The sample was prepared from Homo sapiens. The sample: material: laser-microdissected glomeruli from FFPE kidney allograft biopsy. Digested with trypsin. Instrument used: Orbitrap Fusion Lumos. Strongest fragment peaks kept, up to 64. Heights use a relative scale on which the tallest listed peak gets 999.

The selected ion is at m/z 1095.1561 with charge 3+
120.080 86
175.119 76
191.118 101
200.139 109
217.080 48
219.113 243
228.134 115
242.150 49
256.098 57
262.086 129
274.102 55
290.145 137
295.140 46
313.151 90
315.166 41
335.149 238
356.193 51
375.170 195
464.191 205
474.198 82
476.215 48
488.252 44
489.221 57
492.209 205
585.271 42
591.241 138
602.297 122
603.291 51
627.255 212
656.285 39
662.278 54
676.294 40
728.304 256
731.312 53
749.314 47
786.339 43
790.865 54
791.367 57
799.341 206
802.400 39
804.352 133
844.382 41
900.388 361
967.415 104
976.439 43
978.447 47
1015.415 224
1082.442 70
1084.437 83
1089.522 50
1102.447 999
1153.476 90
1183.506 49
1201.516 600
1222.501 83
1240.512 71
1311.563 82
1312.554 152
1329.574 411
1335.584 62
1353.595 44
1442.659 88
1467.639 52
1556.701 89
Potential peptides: {"FAASDPSQYDASINLM(+15.99)NLQVSDTATYEC(+57.02)R": 0.99}
Modifications: oxidation on M16 and carbamidomethylation on C28 | Molecular formula: C138H211N37O52S2 | Calculated monoisotopic mass: 3282.4445 Da | Explained intensity: 89% | Bonds covered: 23 of 28 | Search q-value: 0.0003 | Source protein: V-set and immunoglobulin domain-containing protein 8 (VSIG8, P0DPA2) | Residues: 99-127 | Precursor neutral mass: 3282.446 Da
Ions assigned: 175.119 y1; 335.149 y2; 464.191 y3; 627.255 y4; 728.304 y5; 799.341 y6; 900.388 y7; 1015.415 y8; 1102.447 y9; 1201.516 y10; 1329.574 y11; 1442.659 y12; 1556.701 y13; 219.113 b2; 492.209 b5; 676.294 b7; 804.352 b8; 967.415 b9; 1082.442 b10; 1153.476 b11; 1240.512 b12; 1353.595 b13; 1467.639 b14; 1084.437 y9-H2O; 1183.506 y10-H2O; 1311.563 y11-H2O; 1312.554 y11-NH3; 656.285 y11-H2O++; 474.198 b5-H2O; 786.339 b8-H2O; 1222.501 b12-H2O; 1335.584 b13-H2O; 191.118 a2; 200.139 internal IN-CO; 217.080 internal DT; 228.134 internal IN; 242.150 internal LQ; 262.086 internal M(+15.99)N; 274.102 internal ASD; 295.140 internal PSQ-H2O; 313.151 internal PSQ; 315.166 internal SIN; 356.193 internal NLQ; 375.170 internal NLM(+15.99); 476.215 internal PSQY; 488.252 internal INLM(+15.99); 591.241 internal PSQYD; 662.278 internal PSQYDA; 120.080 immonium F